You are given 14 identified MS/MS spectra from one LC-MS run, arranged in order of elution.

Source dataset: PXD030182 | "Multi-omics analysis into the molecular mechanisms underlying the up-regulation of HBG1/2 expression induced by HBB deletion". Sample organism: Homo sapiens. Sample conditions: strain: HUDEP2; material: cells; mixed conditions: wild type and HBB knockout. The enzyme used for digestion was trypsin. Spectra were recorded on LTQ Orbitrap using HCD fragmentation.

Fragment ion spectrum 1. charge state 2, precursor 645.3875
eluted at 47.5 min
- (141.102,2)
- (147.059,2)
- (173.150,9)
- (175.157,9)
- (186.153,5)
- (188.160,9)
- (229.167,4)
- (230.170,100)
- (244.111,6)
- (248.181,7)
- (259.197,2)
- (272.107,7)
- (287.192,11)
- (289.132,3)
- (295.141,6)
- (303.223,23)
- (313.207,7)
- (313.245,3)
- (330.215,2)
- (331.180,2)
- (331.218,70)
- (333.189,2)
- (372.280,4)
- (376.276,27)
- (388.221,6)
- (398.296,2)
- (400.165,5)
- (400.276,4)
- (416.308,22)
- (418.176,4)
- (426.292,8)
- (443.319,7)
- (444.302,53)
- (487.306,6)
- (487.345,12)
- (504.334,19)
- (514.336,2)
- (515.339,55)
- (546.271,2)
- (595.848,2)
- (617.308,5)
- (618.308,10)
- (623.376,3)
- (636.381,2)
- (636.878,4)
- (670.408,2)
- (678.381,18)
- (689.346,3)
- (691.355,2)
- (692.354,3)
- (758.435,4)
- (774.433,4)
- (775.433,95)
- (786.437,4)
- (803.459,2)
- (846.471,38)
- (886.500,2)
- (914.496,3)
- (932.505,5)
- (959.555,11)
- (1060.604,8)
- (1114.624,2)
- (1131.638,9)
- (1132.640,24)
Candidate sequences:
1. [+229.1629]-TIAPC[+71.0371]QK[+229.1629]	90%
Peak assignments: tag ion at 230.170, PC[+71.0371]-CO internal at 244.111, PC[+71.0371] internal at 272.107, a1 at 303.223, b1 at 331.218, y1 at 376.276, y4²⁺ at 388.221, PC[+71.0371]Q internal at 400.165, a2 at 416.308, b2-H2O at 426.292, b2 at 444.302, y2-NH3 at 487.306, a3 at 487.345, y2 at 504.334, b3 at 515.339, parent-H2O²⁺ at 636.381, parent-NH3²⁺ at 636.878, y3 at 678.381, y4 at 775.433, b5 at 786.437, y5 at 846.471, a6 at 886.500, b6 at 914.496, y6 at 959.555

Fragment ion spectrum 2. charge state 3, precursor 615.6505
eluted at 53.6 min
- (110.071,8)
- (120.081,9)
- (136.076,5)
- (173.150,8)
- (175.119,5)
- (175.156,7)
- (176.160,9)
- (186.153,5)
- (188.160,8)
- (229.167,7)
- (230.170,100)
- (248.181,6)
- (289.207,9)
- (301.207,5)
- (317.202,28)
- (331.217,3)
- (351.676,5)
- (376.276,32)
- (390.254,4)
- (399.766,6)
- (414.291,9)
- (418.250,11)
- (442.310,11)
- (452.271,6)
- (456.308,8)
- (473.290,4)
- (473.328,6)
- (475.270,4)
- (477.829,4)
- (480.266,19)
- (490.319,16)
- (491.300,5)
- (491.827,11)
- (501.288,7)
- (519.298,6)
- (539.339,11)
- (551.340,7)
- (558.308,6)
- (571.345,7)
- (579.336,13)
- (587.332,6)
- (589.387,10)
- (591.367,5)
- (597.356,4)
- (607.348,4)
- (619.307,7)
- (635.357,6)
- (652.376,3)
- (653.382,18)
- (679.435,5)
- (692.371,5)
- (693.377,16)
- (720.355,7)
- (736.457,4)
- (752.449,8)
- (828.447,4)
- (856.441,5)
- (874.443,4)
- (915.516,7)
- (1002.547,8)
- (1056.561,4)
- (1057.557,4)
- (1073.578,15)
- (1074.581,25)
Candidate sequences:
1. [+229.1629]-TC[+71.0371]NTM[+15.9949]NQFVNK[+229.1629]	90%
Peak assignments: immonium F at 120.081, tag ion at 230.170, b1 at 331.217, y1 at 376.276, y2-NH3 at 473.290, y2 at 490.319, y3 at 589.387, b3 at 619.307, b4 at 720.355, y4 at 736.457

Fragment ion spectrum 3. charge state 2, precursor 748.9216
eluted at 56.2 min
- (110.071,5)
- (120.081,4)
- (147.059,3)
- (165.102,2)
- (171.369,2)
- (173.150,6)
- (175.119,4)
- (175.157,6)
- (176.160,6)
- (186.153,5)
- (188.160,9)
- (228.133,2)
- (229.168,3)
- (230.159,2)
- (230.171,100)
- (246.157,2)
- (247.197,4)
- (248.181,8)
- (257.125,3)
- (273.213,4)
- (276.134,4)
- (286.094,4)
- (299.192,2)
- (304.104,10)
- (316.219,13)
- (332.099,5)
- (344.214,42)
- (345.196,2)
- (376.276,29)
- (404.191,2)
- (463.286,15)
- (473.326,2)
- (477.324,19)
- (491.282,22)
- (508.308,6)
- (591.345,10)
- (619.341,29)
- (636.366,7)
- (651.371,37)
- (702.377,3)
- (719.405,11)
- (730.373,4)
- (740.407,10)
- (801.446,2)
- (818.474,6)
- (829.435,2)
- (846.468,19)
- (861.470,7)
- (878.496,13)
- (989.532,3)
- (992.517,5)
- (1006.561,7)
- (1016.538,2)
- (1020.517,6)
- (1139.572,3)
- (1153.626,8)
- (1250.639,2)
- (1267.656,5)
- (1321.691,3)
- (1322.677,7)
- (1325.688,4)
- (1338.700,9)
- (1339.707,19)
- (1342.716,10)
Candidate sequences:
1. [+229.1629]-NFQQVC[+71.0371]TK[+229.1629]	90%
Peak assignments: immonium F at 120.081, QV internal at 228.133, tag ion at 230.171, QQ internal at 257.125, FQ internal at 276.134, a1 at 316.219, b1 at 344.214, y1 at 376.276, FQQ internal at 404.191, a2 at 463.286, y2 at 477.324, b2 at 491.282, a3 at 591.345, b3 at 619.341, y3 at 651.371, b4-NH3 at 730.373, parent-NH3²⁺ at 740.407, a5 at 818.474, b5-NH3 at 829.435, b5 at 846.468, y5-NH3 at 861.470, y5 at 878.496, y6-NH3 at 989.532, a6 at 992.517, y6 at 1006.561, b6 at 1020.517, y7 at 1153.626

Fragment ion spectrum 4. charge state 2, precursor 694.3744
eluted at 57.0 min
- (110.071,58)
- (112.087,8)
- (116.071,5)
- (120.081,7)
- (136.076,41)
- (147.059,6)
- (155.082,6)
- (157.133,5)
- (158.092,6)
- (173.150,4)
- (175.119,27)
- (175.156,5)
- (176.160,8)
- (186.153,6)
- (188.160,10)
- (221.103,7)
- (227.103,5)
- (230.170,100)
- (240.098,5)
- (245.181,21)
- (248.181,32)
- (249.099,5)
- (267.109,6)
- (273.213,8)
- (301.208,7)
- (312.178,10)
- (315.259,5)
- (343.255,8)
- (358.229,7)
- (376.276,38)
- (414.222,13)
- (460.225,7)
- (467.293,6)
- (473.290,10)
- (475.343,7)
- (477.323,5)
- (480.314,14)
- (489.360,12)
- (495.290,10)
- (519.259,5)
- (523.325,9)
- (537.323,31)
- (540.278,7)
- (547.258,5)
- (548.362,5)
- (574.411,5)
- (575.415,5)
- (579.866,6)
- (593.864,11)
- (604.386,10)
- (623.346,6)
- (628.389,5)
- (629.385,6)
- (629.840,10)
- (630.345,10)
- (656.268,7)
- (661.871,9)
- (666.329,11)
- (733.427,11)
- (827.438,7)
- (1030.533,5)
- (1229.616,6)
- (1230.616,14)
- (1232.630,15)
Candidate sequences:
1. [TMT6plex]-AGHQFGVTWR	98%
Peak assignments: immonium H at 110.071, immonium R-NH3 at 112.087, immonium F at 120.081, y1-NH3 at 158.092, y1 at 175.119, tag ion at 230.170, a1 at 273.213, b1 at 301.208, b2 at 358.229, b6²⁺ at 414.222, a3 at 467.293, b3 at 495.290, b4 at 623.346, b6 at 827.438, y8 at 1030.533

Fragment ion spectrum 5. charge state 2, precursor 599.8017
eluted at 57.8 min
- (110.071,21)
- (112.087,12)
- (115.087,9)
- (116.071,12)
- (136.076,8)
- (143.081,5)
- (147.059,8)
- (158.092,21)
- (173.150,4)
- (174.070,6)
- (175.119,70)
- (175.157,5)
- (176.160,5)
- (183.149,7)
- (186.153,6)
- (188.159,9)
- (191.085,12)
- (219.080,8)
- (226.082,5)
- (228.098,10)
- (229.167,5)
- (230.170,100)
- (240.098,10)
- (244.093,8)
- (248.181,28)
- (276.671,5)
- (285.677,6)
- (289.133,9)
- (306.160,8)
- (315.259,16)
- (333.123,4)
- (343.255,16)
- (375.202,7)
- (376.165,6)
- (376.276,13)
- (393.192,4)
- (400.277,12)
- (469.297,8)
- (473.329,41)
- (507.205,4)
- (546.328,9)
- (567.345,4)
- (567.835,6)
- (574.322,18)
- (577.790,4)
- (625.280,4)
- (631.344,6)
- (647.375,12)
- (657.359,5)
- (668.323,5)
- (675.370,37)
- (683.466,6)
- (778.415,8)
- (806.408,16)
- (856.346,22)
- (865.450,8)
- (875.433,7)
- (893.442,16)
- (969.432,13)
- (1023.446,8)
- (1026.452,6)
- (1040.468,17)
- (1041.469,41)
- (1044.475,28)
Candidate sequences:
1. [+229.1629]-LGC[+71.0371]TMSMR	90%
Peak assignments: immonium R-NH3 at 112.087, y1-NH3 at 158.092, y1 at 175.119, tag ion at 230.170, y2-NH3 at 289.133, y2 at 306.160, a1 at 315.259, GC[+71.0371]T internal at 333.123, b1 at 343.255, y3-NH3 at 376.165, y3 at 393.192, b2 at 400.277, y4-NH3 at 507.205, a3 at 546.328, b3 at 574.322, y5 at 625.280, a4 at 647.375, b4-H2O at 657.359, b4 at 675.370, a5 at 778.415, b5 at 806.408, y7 at 856.346, a6 at 865.450, b6-H2O at 875.433, b6 at 893.442

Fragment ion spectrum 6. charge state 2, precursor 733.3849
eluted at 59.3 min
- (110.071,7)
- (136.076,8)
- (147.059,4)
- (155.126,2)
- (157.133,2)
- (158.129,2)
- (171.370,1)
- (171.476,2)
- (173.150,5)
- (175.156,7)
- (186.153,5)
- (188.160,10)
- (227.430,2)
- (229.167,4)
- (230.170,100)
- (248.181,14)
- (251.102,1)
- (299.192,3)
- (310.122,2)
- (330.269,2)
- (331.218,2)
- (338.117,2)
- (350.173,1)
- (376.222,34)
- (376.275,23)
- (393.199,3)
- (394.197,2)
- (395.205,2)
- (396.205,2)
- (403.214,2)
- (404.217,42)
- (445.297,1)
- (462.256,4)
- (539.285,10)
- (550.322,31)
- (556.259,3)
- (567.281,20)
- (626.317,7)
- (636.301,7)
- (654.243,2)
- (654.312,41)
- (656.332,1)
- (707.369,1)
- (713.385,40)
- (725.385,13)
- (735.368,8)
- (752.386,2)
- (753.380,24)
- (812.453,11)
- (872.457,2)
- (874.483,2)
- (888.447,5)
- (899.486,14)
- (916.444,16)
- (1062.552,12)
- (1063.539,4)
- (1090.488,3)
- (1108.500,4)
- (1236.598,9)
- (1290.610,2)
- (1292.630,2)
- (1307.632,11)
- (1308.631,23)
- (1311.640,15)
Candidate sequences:
1. [+229.1629]-C[+71.0371]YSVYC[+71.0371]K[+229.1629]	90%
Peak assignments: immonium Y at 136.076, tag ion at 230.170, YS internal at 251.102, YC[+71.0371]-CO internal at 310.122, YC[+71.0371] internal at 338.117, YSV internal at 350.173, a1 at 376.222, y1 at 376.275, b1 at 404.217, a2 at 539.285, y2 at 550.322, b2 at 567.281, a3 at 626.317, b3-H2O at 636.301, b3 at 654.312, y3 at 713.385, a4 at 725.385, b4-H2O at 735.368, b4 at 753.380, y4 at 812.453, a5 at 888.447, y5 at 899.486, b5 at 916.444, y6 at 1062.552, b6 at 1090.488

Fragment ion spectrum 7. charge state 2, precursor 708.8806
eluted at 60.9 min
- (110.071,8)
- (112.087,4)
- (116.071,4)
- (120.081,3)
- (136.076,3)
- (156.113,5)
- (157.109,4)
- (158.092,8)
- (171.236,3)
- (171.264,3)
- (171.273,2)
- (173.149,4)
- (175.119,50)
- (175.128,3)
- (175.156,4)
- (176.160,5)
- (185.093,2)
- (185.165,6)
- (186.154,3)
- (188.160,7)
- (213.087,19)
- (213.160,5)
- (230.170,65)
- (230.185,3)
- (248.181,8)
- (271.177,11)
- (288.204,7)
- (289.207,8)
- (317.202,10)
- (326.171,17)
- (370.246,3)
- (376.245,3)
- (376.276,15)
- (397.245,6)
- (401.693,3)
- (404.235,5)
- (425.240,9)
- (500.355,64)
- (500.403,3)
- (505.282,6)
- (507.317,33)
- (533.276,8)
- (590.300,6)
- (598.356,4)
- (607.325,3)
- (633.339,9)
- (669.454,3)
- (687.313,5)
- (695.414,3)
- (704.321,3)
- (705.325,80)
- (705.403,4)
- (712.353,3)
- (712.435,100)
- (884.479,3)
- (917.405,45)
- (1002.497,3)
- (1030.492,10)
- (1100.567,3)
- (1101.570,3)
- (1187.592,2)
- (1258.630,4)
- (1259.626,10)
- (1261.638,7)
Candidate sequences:
1. [TMT6plex]-SSEGDPDLVLR	99%
Peak assignments: immonium R-NH3 at 112.087, y1-H2O at 157.109, y1-NH3 at 158.092, y1 at 175.119, DP-CO internal at 185.093, LV-CO internal at 185.165, DP internal at 213.087, LV internal at 213.160, tag ion at 230.170, y2-NH3 at 271.177, y2 at 288.204, a1 at 289.207, b1 at 317.202, PDL internal at 326.171, y3-NH3 at 370.246, b2 at 404.235, PDLV internal at 425.240, y4 at 500.355, a3 at 505.282, b3 at 533.276, b4 at 590.300, y5-NH3 at 598.356, b5-H2O at 687.313, y6-NH3 at 695.414, b5 at 705.325, y6 at 712.435, y8 at 884.479, b7 at 917.405, a8 at 1002.497, b8 at 1030.492, y10 at 1100.567, y10 M+1 at 1101.570

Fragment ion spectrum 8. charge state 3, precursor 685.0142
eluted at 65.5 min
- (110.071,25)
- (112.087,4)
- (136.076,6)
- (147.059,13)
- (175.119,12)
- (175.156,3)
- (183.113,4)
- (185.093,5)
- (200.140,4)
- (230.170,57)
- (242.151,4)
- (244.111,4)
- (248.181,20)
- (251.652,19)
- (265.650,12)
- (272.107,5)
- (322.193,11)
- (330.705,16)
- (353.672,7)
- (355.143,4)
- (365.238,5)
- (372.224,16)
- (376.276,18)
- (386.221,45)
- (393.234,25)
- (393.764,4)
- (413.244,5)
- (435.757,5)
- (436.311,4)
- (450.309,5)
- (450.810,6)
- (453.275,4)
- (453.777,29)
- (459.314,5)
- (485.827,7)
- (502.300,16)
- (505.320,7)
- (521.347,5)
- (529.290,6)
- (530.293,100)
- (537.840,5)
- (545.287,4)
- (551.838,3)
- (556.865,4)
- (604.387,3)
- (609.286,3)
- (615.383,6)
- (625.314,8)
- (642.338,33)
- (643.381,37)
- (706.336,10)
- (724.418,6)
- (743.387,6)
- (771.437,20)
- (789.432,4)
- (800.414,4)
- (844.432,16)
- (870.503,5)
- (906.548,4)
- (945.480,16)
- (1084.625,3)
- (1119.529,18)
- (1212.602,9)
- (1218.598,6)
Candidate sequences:
1. [+229.1629]-YHIQVC[+71.0371]TTTPC[+71.0371]M[+15.9949]LR	90%
Peak assignments: immonium H at 110.071, immonium R-NH3 at 112.087, immonium Y at 136.076, y1 at 175.119, tag ion at 230.170, IQ internal at 242.151, PC[+71.0371]-CO internal at 244.111, b2²⁺ at 265.650, PC[+71.0371] internal at 272.107, b3²⁺ at 322.193, y5²⁺ at 353.672, a1 at 365.238, b4²⁺ at 386.221, b1 at 393.234, b5²⁺ at 435.757, a2 at 502.300, b2 at 530.293, y4-CH4SO at 545.287, y4 at 609.286, a3 at 615.383, y5-CH4SO at 642.338, b3 at 643.381, y5 at 706.336, y6-CH4SO at 743.387, b4 at 771.437, y7-CH4SO at 844.432, b5 at 870.503, y8-CH4SO at 945.480, y9-CH4SO at 1119.529, y10-CH4SO at 1218.598

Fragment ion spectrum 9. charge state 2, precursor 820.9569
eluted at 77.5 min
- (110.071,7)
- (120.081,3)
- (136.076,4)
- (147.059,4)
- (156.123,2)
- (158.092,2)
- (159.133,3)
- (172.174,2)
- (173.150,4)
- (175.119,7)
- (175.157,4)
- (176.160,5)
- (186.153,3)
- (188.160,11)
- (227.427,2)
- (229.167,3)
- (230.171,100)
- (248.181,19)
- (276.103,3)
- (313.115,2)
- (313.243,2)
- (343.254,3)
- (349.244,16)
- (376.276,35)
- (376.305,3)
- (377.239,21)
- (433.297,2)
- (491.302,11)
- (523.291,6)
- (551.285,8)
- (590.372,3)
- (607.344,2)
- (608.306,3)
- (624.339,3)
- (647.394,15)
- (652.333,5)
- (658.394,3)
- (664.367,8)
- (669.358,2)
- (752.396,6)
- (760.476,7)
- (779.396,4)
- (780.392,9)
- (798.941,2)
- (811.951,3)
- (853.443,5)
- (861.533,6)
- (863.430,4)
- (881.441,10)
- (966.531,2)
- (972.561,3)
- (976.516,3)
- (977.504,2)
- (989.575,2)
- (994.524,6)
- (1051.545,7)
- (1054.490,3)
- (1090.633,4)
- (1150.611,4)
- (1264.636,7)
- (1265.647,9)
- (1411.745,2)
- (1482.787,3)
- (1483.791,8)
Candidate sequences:
1. [+229.1629]-FC[+71.0371]TQTLGVDK[+229.1629]	90%
Peak assignments: immonium F at 120.081, tag ion at 230.171, C[+71.0371]T internal at 276.103, a1 at 349.244, y1 at 376.276, b1 at 377.239, y2 at 491.302, a2 at 523.291, b2 at 551.285, y3 at 590.372, a3 at 624.339, y4 at 647.394, b3 at 652.333, a4 at 752.396, y5 at 760.476, b4 at 780.392, parent-H2O²⁺ at 811.951, a5 at 853.443, y6 at 861.533, b5-H2O at 863.430, b5 at 881.441, a6 at 966.531, y7-NH3 at 972.561, b6-H2O at 976.516, b6-NH3 at 977.504, y7 at 989.575, b6 at 994.524, b7 at 1051.545, y8 at 1090.633, b8 at 1150.611, b9 at 1265.647

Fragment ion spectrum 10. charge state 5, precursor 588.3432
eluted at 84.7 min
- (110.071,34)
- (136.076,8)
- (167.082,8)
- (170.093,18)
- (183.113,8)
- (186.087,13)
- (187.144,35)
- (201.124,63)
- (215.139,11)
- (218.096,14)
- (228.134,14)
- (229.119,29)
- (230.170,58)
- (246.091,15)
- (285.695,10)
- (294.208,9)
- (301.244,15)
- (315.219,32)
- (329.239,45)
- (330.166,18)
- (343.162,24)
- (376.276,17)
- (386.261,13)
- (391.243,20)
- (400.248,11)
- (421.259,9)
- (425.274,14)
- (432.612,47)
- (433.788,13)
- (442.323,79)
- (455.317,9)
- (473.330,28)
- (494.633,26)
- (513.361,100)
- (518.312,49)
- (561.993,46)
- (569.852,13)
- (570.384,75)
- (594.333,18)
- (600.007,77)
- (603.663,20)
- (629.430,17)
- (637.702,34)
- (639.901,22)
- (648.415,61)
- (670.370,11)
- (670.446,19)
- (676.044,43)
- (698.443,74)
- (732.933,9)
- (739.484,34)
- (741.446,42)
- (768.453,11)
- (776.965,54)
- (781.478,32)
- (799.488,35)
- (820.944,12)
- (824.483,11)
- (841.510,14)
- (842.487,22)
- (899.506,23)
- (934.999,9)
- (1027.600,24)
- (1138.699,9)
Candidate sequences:
1. [TMT6plex]-VLAGQTLDINMAGEPK[TMT6plex]PDRPK[TMT6plex]	99%
Peak assignments: GQ internal at 186.087, TL-CO internal at 187.144, LD-CO internal at 201.124, TL internal at 215.139, NM-CO internal at 218.096, IN internal at 228.134, LD internal at 229.119, tag ion at 230.170, NM internal at 246.091, a1 at 301.244, y3²⁺ at 315.219, b1 at 329.239, TLD internal at 330.166, DIN internal at 343.162, y1 at 376.276, y5²⁺ at 421.259, y7³⁺ at 432.612, b2 at 442.323, y2-H2O at 455.317, y2 at 473.330, y9³⁺ at 494.633, b3 at 513.361, y10³⁺ at 518.312, y11³⁺ at 561.993, b4 at 570.384, y12³⁺ at 600.007, y3 at 629.430, y13³⁺ at 637.702, y7-NH3²⁺ at 639.901, y7²⁺ at 648.415, a5 at 670.446, y14³⁺ at 676.044, b5 at 698.443, y9-NH3²⁺ at 732.933, y9²⁺ at 741.446, y10-NH3²⁺ at 768.453, y10²⁺ at 776.965, b6-H2O at 781.478, b6 at 799.488, y5-NH3 at 824.483, y5 at 841.510, y11²⁺ at 842.487, y12²⁺ at 899.506, b8 at 1027.600

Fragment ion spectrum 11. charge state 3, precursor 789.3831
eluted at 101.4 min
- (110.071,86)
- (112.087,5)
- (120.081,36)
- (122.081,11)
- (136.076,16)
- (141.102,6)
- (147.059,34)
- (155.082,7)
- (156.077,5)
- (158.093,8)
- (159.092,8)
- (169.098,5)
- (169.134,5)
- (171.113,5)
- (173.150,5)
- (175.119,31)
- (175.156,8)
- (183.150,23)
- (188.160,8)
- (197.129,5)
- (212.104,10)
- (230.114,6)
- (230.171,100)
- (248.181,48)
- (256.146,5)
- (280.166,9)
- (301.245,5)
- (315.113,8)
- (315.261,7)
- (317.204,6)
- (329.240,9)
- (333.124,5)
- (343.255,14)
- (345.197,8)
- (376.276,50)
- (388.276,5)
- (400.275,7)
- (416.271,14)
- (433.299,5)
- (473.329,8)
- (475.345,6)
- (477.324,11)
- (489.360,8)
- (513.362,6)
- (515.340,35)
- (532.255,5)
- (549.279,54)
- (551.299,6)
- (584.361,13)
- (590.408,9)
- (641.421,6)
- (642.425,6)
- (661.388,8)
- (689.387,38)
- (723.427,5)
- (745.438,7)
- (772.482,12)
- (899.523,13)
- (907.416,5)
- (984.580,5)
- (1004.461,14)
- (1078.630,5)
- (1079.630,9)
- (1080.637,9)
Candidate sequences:
1. [+229.1629]-SVVC[+71.0371]PIC[+71.0371]ASMPWGDPNYR	90%
Peak assignments: immonium R-NH3 at 112.087, immonium Y at 136.076, y1-NH3 at 158.093, immonium W at 159.092, y1 at 175.119, tag ion at 230.171, C[+71.0371]AS-H2O internal at 315.113, b1 at 317.204, C[+71.0371]AS internal at 333.124, a2 at 388.276, b2 at 416.271, b3 at 515.340, y4-NH3 at 532.255, y4 at 549.279, a4 at 661.388, b4 at 689.387, b6 at 899.523, y7 at 907.416, y8 at 1004.461

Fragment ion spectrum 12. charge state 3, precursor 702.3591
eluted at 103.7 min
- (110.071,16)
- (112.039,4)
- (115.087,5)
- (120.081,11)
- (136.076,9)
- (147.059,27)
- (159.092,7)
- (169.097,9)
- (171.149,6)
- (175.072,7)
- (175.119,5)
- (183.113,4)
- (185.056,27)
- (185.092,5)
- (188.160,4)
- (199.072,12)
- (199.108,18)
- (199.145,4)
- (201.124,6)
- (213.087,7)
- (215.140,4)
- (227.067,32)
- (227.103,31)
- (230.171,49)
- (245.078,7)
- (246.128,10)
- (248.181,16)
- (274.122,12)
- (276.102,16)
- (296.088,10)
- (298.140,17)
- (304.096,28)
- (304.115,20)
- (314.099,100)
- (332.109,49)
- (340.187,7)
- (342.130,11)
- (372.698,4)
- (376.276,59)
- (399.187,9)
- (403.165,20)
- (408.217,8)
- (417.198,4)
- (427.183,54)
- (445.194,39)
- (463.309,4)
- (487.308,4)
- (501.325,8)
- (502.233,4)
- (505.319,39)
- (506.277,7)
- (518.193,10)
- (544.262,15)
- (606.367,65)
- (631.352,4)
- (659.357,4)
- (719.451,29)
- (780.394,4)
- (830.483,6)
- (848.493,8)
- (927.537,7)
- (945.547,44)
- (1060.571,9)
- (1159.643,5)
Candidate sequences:
1. [+42.0106]-SDSLVVC[+71.0371]EVDPELTEK[+229.1629]	90%
Peak assignments: VV-CO internal at 171.149, SL-H2O internal at 183.113, DP-CO internal at 185.092, PE-CO internal at 199.108, VV internal at 199.145, SL internal at 201.124, DP internal at 213.087, LT internal at 215.140, b2-H2O at 227.067, PE internal at 227.103, tag ion at 230.171, b2 at 245.078, VC[+71.0371]-CO internal at 246.128, VC[+71.0371] internal at 274.122, C[+71.0371]E-CO internal at 276.102, C[+71.0371]E internal at 304.096, a3 at 304.115, b3-H2O at 314.099, b3 at 332.109, PEL internal at 340.187, DPE internal at 342.130, y1 at 376.276, VC[+71.0371]E internal at 403.165, a4 at 417.198, b4-H2O at 427.183, b4 at 445.194, y2-H2O at 487.308, VVC[+71.0371]E internal at 502.233, y2 at 505.319, C[+71.0371]EVD internal at 518.193, b5 at 544.262, y3 at 606.367, y4 at 719.451, y5-H2O at 830.483, y5 at 848.493, y6-H2O at 927.537, y6 at 945.547, y7 at 1060.571, y8 at 1159.643

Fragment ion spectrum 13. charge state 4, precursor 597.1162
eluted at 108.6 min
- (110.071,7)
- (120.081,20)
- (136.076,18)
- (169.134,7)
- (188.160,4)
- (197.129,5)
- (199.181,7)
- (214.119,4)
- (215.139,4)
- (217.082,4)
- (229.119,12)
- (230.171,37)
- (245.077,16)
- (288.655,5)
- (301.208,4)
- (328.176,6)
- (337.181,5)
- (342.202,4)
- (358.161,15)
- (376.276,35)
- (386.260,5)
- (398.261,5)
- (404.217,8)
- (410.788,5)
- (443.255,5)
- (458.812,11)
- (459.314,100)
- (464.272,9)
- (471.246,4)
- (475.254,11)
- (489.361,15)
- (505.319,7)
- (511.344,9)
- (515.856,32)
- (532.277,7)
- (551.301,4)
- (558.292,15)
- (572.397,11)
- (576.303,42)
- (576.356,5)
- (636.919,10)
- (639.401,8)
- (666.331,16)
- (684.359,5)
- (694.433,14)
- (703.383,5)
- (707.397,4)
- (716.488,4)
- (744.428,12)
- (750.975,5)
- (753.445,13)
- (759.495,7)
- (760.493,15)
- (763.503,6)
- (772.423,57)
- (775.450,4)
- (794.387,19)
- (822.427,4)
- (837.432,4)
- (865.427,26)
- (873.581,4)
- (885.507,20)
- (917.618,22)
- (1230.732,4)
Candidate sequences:
1. [+229.1629]-C[+71.0371]ATPVIIDEILPSK[+229.1629]K[+229.1629]	90%
Peak assignments: PV-CO internal at 169.134, PV internal at 197.129, DE-CO internal at 217.082, ID internal at 229.119, tag ion at 230.171, DE internal at 245.077, IID internal at 342.202, IDE internal at 358.161, y1 at 376.276, b1 at 404.217, y3²⁺ at 410.788, y4²⁺ at 459.314, IIDE internal at 471.246, b2 at 475.254, y5²⁺ at 515.856, b3-H2O at 558.292, y6²⁺ at 572.397, b3 at 576.303, y7²⁺ at 636.919, y8²⁺ at 694.433, a5 at 744.428, y9²⁺ at 750.975, b5 at 772.423, b6 at 885.507, y4 at 917.618

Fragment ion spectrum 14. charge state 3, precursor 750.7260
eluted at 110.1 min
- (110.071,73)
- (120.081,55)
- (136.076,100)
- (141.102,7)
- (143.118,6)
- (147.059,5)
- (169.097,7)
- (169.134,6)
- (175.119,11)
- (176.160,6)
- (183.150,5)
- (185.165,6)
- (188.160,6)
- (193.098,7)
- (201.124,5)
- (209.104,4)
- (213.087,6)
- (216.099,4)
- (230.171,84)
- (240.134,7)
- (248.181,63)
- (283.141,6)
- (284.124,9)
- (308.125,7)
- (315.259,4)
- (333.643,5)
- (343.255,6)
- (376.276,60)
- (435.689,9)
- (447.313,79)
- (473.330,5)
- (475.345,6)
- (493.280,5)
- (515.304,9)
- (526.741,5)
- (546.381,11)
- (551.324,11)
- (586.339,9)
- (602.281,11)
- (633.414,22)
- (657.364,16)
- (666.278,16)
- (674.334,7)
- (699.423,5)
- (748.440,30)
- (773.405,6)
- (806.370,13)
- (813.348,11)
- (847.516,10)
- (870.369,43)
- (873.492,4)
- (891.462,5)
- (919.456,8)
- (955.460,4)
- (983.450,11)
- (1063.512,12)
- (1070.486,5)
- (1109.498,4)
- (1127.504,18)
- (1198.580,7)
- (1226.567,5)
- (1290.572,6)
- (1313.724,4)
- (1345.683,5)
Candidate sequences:
1. [+229.1629]-M[+15.9949]C[+71.0371]DFGISGYLVDSVAK[+229.1629]	90%
Peak assignments: immonium F at 120.081, immonium Y at 136.076, IS internal at 201.124, tag ion at 230.171, SGY internal at 308.125, y1 at 376.276, y2 at 447.313, y3 at 546.381, b3-CH4SO at 602.281, y4 at 633.414, b3 at 666.278, y5 at 748.440, b5-CH4SO at 806.370, b4 at 813.348, y6 at 847.516, b5 at 870.369, b6-CH4SO at 919.456, a6 at 955.460, b6 at 983.450, b8-CH4SO at 1063.512, b7 at 1070.486, b8-H2O at 1109.498, b8 at 1127.504, b9-CH4SO at 1226.567, b9 at 1290.572